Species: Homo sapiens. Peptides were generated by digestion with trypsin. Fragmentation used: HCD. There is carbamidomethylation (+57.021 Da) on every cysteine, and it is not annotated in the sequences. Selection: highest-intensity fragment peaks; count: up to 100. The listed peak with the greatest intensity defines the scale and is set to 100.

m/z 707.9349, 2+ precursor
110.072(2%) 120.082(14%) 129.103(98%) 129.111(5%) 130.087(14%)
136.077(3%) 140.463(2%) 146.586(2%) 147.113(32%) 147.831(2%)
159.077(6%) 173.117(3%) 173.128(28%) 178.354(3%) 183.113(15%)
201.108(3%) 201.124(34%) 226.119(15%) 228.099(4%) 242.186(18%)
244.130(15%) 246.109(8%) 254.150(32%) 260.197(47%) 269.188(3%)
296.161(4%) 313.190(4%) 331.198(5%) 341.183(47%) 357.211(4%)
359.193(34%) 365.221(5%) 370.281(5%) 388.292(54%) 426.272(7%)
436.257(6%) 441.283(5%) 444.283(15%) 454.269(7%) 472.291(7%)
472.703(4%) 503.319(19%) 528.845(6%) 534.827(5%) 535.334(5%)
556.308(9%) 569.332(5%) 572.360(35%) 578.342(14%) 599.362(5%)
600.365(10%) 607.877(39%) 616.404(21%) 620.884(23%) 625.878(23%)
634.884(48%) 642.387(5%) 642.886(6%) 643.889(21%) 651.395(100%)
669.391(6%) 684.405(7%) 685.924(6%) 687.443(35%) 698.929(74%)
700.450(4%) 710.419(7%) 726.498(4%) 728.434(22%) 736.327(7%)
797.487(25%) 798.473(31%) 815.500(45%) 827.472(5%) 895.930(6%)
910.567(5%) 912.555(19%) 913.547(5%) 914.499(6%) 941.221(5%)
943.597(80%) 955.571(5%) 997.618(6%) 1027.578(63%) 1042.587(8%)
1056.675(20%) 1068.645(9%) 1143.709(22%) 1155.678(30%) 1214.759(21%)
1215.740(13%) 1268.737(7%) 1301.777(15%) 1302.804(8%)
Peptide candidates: {"ISASLKQALDKLK": "99%"}
Chemical formula: C63H115N17O19 | Calculated mass: 1413.8555 Da | Precursor mass error: -0.2 ppm | Intensity explained: 82% | Cleavages seen: 12 of 12 | Protein match: Cysteine and histidine-rich domain-containing protein 1 (CHORDC1, Q9UHD1) | Location: 122-134 | Taxon: Homo sapiens | Measured neutral mass: 1413.855 Da | Order taken from the database: none
Peak labels:
ion	m/z
y1-H2O	129.103
y1-NH3	130.087
y1	147.113
internal SA	159.077
a2	173.128
b2-H2O	183.113
b2	201.124
internal SAS-H2O	228.099
y2-H2O	242.186
internal DK	244.130
internal SAS	246.109
b3-H2O	254.150
y2	260.197
internal QAL	313.190
a4	331.198
b4-H2O	341.183
internal LDK	357.211
b4	359.193
y3-H2O	370.281
y3	388.292
internal LKQA	441.283
b5-H2O	454.269
y4	503.319
y9 2+	528.845
b11-H2O 2+	569.332
y10 2+	572.360
b11 2+	578.342
y11-NH3 2+	599.362
b6	600.365
y11 2+	607.877
y5	616.404
b12-H2O 2+	625.878
b12 2+	634.884
y12-H2O 2+	642.387
y12-NH3 2+	642.886
y12 2+	651.395
y6	687.443
parent-H2O 2+	698.929
b7-H2O	710.419
b7	728.434
y7-H2O	797.487
y7-NH3	798.473
y7	815.500
b9	912.555
y8	943.597
b10	1027.578
y9	1056.675
y10	1143.709
b11	1155.678
y11	1214.759
y12	1301.777